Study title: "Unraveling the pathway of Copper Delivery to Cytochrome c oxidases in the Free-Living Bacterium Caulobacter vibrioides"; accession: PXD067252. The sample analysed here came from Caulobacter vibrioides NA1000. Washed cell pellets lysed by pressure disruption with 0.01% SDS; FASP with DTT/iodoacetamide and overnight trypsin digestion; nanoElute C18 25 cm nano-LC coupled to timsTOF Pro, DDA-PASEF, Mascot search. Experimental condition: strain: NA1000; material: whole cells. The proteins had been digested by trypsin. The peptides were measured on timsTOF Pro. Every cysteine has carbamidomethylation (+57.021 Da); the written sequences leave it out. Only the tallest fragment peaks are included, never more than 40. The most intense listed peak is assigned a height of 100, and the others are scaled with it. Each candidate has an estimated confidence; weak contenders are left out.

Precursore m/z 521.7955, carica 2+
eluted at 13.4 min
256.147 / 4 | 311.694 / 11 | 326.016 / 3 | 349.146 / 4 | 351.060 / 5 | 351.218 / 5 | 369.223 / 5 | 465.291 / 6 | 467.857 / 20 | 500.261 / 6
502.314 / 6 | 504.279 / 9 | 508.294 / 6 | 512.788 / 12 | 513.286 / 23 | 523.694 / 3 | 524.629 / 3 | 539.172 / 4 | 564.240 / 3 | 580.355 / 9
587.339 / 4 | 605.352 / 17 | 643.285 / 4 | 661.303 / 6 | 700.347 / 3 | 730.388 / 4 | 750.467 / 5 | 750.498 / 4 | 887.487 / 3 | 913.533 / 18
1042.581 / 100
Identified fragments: y3 +PPR at 369.223, y5 2+ +PR at 311.694, y6 +K at 750.467, y7 +Y at 913.533, y4-NH3 at 508.294, y5-NH3 at 605.352, parent-H2O 2+ at 512.788, parent-NH3 2+ at 513.286, parent at 1042.581
Putative peptide: EYKPRPPR (secure, 98%)
PTMs: none
Chemical formula: C47H75N15O12
Monoisotopic mass: 1041.5720 Da
Precursor error: +4.3 ppm
From protein: DEAD-box RNA helicase-like protein (CCNA_01546, A0A0H3C896)
Protein's organism: Caulobacter vibrioides
Stretches of unproven order: P4-R5, P6-R8